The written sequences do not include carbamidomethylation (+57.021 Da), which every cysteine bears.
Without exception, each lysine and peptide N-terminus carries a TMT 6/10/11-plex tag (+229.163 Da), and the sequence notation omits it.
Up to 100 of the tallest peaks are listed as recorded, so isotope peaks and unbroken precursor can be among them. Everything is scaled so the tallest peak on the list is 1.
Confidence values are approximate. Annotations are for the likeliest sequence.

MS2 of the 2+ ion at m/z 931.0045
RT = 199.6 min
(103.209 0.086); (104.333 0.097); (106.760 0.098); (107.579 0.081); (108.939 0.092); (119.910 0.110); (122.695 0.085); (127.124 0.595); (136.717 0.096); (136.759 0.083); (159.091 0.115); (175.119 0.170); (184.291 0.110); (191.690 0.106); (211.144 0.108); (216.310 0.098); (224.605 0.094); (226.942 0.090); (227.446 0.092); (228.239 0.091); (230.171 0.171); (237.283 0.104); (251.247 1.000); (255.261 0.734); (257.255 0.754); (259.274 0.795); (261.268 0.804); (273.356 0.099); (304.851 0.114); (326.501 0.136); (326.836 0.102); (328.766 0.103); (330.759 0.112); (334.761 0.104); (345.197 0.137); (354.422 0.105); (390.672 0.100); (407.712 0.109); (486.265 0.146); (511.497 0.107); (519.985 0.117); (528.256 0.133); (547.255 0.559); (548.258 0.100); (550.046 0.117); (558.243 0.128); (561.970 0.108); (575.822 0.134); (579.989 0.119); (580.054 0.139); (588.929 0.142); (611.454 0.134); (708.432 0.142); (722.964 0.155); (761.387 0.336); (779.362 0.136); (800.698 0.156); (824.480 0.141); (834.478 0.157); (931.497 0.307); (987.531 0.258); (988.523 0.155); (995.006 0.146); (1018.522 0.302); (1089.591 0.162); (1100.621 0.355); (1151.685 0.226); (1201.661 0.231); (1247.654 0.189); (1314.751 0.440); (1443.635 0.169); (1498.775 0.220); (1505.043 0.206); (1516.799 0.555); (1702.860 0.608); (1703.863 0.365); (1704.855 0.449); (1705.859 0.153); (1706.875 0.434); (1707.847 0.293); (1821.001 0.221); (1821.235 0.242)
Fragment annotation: 127.12 [reporter ion], 547.26 [b3], 1516.80 [y14], 1314.75 [y12], 1100.62 [y10], 761.39 [b5], 1018.52 [b8], 987.53 [y9], 1201.66 [y11], 230.17 [intact tag], 175.12 [y1], 345.20 [b1], 159.09 [immonium W], 548.26 [b3 M+1]
Candidate sequences:
* DSDLTLGSVLNVWGR (prob. 0.99)
Elemental formula: C79[13C]4H134N21[15N]O26
Calculated monoisotopic mass: 1859.9944 Da
Explained intensity: 24%
Bonds covered: 7 of 14
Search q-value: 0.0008
Observed mass: 1859.994 Da
Order not fixed by the main ion series: S2-D3, G7-S8, V9-G14

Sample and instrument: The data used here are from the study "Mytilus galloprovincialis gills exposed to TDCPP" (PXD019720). Organism(s): Mytilus galloprovincialis. The sample: run type: fraction series; material: gills; mixed conditions: control, solvent control (acetone) and TDCPP 10 µg/L at 7 and 28 days; extract: high pH reversed-phase peptide fraction; fraction: fraction 6. Digestion: trypsin. Instrument: LTQ Orbitrap Elite.